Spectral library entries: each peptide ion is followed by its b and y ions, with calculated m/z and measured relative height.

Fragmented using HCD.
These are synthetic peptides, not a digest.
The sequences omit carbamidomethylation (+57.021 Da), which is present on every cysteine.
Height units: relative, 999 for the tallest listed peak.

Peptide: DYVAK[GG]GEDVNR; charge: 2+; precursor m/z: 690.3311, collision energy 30
175.1190	40	y(1)
279.0975	579	b(2)
289.1619	60	y(2)
378.1660	290	b(3)
388.2303	120	y(3)
449.2031	80	b(4)
466.2332	190	y(7) 2+
501.7518	260	y(8) 2+
503.2572	110	y(4)
551.2860	180	y(9) 2+
632.2998	80	y(5)
632.8177	30	y(10) 2+
689.3213	999	y(6)
691.3409	80	b(5)
931.4592	450	y(7)
1002.4963	759	y(8)
1101.5647	120	y(9)

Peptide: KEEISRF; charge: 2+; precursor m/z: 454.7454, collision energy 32
166.0863	110	y(1)
258.1448	30	b(2)
322.1874	20	y(2)
409.2194	110	y(3)
522.3035	190	y(4)
651.3461	619	y(5)
780.3887	999	y(6)

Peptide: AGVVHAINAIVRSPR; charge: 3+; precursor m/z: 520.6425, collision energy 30
175.1190	10	y(1)
228.1343	220	b(3)
327.2027	30	b(4)
359.2037	10	y(3)
456.7723	40	y(8) 2+
464.2616	70	b(5)
513.3143	190	y(9) 2+
515.3049	10	y(4)
535.2987	40	b(6)
548.8329	709	y(10) 2+
617.3624	999	y(11) 2+
666.8966	310	y(12) 2+
716.4308	30	y(13) 2+
744.9415	20	y(14) 2+

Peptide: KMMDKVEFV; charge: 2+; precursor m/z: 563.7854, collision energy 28
118.0863	237	y(1)
260.1427	186	b(2)
265.1547	999	y(2)
367.1904	17	b(6) 2+
391.1832	186	b(3)
394.1973	85	y(3)
431.7117	203	b(7) 2+
493.2657	34	y(4)
505.2459	863	b(8) 2+
506.2101	406	b(4)
621.3607	152	y(5)
634.3051	220	b(5)
733.3735	356	b(6)
736.3876	271	y(6)
862.4161	762	b(7)
867.4280	949	y(7)
998.4686	863	y(8)
1009.4846	169	b(8)

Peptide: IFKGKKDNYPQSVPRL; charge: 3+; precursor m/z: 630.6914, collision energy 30
132.1019	50	y(1)
261.1598	170	b(2)
350.2110	20	y(6) 2+
385.2558	230	y(3)
389.2547	30	b(3)
398.7374	999	y(7) 2+
446.2762	20	b(4)
480.2691	80	y(8) 2+
484.3242	100	y(4)
547.8033	410	b(9) 2+
571.3562	529	y(5)
574.3712	20	b(5)
596.3297	120	b(10) 2+
658.8515	70	y(11) 2+
660.3589	80	b(11) 2+
699.4148	290	y(6)
703.8750	30	b(12) 2+
722.8990	50	y(12) 2+
751.4097	420	y(13) 2+
753.4092	30	b(13) 2+
796.4676	969	y(7)
815.4572	619	y(14) 2+
888.9914	160	y(15) 2+
931.5359	70	b(8)
959.5309	30	y(8)
1073.5739	40	y(9)
1094.5994	220	b(9)
1188.6007	30	y(10)

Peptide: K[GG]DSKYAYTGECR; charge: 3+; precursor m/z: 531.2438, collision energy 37
175.1190	120	y(1)
311.6343	40	y(5) 2+
335.1496	390	y(2)
358.1721	50	b(2)
445.2041	50	b(3)
464.1922	90	y(3)
521.2137	799	y(4)
573.2991	40	b(4)
622.2614	999	y(5)
675.2932	30	y(11) 2+
736.3624	60	b(5)
785.3246	470	y(6)
807.3995	130	b(6)
856.3618	320	y(7)
970.4629	30	b(7)
1019.4251	230	y(8)
1147.5200	20	y(9)
1234.5521	20	y(10)